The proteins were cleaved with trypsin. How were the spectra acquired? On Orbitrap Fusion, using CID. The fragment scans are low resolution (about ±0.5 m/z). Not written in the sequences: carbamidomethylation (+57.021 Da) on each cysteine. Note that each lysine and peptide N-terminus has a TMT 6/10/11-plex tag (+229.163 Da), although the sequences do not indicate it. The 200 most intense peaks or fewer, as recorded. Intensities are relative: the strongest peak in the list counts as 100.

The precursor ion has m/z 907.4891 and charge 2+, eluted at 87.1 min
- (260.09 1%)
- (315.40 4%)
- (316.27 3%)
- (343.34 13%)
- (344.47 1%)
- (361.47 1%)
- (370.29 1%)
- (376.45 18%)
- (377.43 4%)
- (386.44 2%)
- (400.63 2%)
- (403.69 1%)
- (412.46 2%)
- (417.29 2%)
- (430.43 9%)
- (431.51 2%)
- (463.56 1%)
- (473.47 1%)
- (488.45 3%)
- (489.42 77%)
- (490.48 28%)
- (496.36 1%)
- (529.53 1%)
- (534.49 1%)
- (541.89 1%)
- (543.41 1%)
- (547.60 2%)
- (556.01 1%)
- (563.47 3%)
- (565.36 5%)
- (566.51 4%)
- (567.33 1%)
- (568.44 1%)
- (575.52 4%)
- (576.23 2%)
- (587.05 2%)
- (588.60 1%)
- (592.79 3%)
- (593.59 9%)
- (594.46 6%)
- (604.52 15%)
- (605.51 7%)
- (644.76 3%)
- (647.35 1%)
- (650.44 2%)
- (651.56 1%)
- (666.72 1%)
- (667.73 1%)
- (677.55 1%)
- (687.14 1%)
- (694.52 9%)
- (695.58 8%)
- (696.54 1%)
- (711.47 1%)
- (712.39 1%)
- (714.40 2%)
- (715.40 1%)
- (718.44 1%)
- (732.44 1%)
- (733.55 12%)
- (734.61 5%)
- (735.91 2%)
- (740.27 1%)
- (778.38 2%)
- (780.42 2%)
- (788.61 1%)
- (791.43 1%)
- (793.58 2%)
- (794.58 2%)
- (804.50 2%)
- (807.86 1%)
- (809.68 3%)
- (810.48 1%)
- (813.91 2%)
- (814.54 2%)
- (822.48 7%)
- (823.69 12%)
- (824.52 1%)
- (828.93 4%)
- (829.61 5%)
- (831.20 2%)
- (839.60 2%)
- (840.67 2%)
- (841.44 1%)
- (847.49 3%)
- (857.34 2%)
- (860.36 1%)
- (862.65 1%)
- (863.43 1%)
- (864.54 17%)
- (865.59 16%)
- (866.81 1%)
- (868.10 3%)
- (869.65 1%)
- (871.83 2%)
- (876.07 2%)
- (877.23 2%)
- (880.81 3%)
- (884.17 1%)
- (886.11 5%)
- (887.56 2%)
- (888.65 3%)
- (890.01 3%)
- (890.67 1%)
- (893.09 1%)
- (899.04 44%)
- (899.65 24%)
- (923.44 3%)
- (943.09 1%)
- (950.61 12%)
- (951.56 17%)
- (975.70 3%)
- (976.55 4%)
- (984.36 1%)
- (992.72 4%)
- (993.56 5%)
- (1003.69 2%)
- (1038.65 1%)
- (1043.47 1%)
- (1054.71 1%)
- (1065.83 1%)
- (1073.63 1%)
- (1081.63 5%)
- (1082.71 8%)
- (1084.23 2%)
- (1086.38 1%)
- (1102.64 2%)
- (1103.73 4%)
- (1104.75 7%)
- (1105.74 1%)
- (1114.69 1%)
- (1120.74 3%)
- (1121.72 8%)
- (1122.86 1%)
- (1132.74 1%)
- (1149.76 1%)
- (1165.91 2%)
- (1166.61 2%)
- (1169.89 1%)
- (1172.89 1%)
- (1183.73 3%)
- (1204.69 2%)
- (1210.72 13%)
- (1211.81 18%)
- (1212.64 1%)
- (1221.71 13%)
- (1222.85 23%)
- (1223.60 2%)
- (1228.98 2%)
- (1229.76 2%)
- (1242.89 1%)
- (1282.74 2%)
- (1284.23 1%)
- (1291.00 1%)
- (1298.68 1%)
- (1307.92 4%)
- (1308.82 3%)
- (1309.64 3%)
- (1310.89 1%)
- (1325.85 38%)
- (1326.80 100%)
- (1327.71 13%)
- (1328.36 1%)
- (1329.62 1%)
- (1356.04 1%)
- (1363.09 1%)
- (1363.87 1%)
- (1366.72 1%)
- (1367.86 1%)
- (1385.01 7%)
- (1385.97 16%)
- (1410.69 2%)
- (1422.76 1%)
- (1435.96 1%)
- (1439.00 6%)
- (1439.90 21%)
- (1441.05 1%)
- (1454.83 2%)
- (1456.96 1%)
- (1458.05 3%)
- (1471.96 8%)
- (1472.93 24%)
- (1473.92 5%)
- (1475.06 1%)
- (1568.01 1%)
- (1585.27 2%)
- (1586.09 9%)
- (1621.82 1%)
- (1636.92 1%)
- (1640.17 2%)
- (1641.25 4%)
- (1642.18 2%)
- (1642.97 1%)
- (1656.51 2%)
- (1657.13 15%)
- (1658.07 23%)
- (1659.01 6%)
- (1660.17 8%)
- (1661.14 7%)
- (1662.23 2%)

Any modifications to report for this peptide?
No, nothing to report.

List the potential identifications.
LSYTQQMEDLK (0.99)

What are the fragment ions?
a1+ 315.40
b1+ 343.34
y1+ 376.45
y1+ M+1 377.43
b2-H2O+ 412.46
b2+ 430.43
b2+ M+1 431.51
y2+ 489.42
y2+ M+1 490.48
a3+ 565.36
b3-H2O+ 575.52
b3+ 593.59
y3+ 604.52
y3+ M+1 605.51
b4+ 694.52
y4+ 733.55
y4+ M+1 734.61
b5+ 822.48
y5-NH3+ 847.49
y5+ 864.54
b6+ 950.61
y6-NH3+ 975.70
y6+ 992.72
b7+ 1081.63
y7-NH3+ 1103.73
y7+ 1120.74
b8+ 1210.72
y8+ 1221.71
b9+ 1325.85
y10+ 1471.96

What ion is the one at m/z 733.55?
m/z 733.55: y4+, the last 4 residues (EDLK), charge 1+.

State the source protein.
Myosin-6 (Myh6, Q02566), residues 1308 to 1318.

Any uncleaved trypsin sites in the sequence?
It has none.

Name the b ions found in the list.
b1, b2, b3, b4, b5, b6, b7, b8 and b9.